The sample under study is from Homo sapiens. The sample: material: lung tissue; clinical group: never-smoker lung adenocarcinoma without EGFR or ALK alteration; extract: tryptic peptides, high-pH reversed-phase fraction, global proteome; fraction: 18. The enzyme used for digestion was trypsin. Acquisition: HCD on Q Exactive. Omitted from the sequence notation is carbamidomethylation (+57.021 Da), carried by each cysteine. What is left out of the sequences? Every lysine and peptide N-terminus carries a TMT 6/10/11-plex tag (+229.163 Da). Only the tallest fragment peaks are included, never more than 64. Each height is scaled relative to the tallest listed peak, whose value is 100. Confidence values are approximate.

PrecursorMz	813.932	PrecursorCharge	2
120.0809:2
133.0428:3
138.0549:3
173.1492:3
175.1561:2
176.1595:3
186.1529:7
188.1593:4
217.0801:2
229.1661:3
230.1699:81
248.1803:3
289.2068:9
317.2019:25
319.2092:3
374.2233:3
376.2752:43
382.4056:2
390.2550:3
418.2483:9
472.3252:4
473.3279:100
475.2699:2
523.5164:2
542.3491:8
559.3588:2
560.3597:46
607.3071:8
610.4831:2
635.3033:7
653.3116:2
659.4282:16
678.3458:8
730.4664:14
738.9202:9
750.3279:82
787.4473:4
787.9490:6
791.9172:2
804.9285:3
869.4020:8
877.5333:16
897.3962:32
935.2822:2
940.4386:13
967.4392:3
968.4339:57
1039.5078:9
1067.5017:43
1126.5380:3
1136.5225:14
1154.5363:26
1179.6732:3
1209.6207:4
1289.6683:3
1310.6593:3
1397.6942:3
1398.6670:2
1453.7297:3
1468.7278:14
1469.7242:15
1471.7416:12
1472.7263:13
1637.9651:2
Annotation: {"y1 +K": 376.2752, "y2 +P": 473.3279, "y3 +S": 560.3597, "y4 +V": 659.4282, "y5 +A": 730.4664, "y6 +F": 877.5333, "y9 +GCD": 1209.6207, "y10 +T": 1310.6593, "b1 +S": 317.2019, "b2 +T": 418.2483, "b3 +G": 475.2699, "b4 +C": 635.3033, "b5 +D": 750.3279, "b6 +F": 897.3962, "b7 +A": 968.4339, "b8 +V": 1067.5017, "b9 +S": 1154.5363, "y3-H2O": 542.3491, "b9-H2O": 1136.5225, "a1": 289.2068, "a2": 390.2550, "a4": 607.3071, "a6": 869.4020, "a7": 940.4386, "a8": 1039.5078, "a9": 1126.5380, "parent-H2O++": 804.9285, "Imm-F": 120.0809, "Imm-C(cam)": 133.0428, "intact tag": 230.1699}
Candidates, best first:
#1 STGCDFAVSPK	99%
Chemical formula: C65[13C]8H117N15[15N]2O22S; Theoretical neutral mass: 1625.8489 Da; Intensity explained: 82%; Backbone bonds with an ion: 10 of 10; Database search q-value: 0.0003; Protein's organism: Homo sapiens; Neutral mass: 1625.849 Da; Residues the ladder does not order: none